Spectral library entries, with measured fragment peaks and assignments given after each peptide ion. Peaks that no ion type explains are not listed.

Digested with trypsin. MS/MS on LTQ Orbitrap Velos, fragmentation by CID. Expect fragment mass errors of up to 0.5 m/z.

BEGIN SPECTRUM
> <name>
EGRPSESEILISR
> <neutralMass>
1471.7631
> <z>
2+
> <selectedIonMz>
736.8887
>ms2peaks
326.3	1% [b3-NH3],
343.2	4% [b3],
488.4	3% [y4],
566.0	5% [y10 2+],
601.5	7% [y5],
602.5	3% [y5 13C],
656.4	4% [b6],
657.4	2% [b6 13C],
672.6	55% [y12 2+],
728.2	100% [precursor-H2O 2+],
817.6	9% [y7],
818.6	3% [y7 13C],
872.5	7% [b8],
873.5	4% [b8 13C],
1080.7	2% [b10-H2O],
1098.6	4% [b10],
1099.7	3% [b10 13C],
1112.8	2% [y10-H2O],
1130.7	22% [y10],
1131.8	14% [y10 13C],
1211.7	3% [b11],
1212.8	3% [b11 13C]
END SPECTRUM
P(correct): 0.99

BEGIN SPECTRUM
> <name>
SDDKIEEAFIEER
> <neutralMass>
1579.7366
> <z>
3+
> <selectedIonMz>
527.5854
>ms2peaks
273.7	20% [y4 2+],
304.1	14% [y2],
347.2	37% [y5 2+],
382.9	9% [y6 2+],
409.2	14% [b7 2+],
433.2	90% [y3],
434.3	9% [y3 13C],
435.7	10% [b8-H2O 2+],
444.8	54% [b8 2+],
446.1	9% [b4],
509.4	30% [b9-H2O 2+],
518.3	78% [b9 2+],
546.3	100% [y4],
547.3	15% [y4 13C],
574.9	54% [b10 2+],
639.5	15% [b11 2+],
688.4	9% [b6],
689.8	23% [y11 2+],
693.4	55% [y5],
694.4	14% [y5 13C],
764.5	7% [y6],
817.4	15% [b7],
888.4	52% [b8],
889.5	14% [b8 13C],
1035.5	32% [b9],
1036.5	9% [b9 13C]
END SPECTRUM
P(correct): 0.99